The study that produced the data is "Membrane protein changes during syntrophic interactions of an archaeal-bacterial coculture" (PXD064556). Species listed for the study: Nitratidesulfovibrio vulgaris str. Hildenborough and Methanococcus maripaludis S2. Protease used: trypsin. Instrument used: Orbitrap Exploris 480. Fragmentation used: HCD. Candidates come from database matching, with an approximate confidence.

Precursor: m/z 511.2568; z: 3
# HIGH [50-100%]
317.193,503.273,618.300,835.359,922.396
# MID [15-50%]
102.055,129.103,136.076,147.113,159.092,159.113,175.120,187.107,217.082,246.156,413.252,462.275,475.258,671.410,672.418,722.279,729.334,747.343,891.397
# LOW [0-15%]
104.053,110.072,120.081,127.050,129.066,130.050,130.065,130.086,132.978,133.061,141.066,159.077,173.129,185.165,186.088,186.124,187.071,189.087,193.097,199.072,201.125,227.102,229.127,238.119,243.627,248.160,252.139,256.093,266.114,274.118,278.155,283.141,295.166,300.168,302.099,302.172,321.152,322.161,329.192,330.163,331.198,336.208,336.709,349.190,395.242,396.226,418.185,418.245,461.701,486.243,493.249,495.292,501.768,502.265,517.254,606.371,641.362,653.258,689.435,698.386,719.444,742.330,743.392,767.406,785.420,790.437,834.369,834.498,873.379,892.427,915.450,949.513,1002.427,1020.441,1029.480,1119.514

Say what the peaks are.
175.12 y1 +R; 246.16 y2 +A; 317.19 y3 +A; 503.27 y4 +W; 252.14 y4++; 618.30 y5 +D; 747.34 y6 +E; 834.37 y7 +S; 891.40 y8 +G; 1020.44 y9 +E; 1119.51 y10 +V; 300.17 b3 +NGK; 413.25 b4 +I; 641.36 b6 +VE; 698.39 b7 +G; 785.42 b8 +S; 1029.48 b10 +ED; 229.13 y2-NH3; 486.24 y4-NH3; 243.63 y4-NH3++; 729.33 y6-H2O; 873.38 y8-H2O; 1002.43 y9-H2O; 283.14 b3-NH3; 395.24 b4-H2O; 396.23 b4-NH3; 495.29 b5-NH3; 767.41 b8-H2O; 102.06 E immonium; 159.09 W immonium

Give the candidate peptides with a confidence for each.
#1 NGKIVEGSEDWAAR	99%

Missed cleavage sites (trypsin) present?
1: after K3.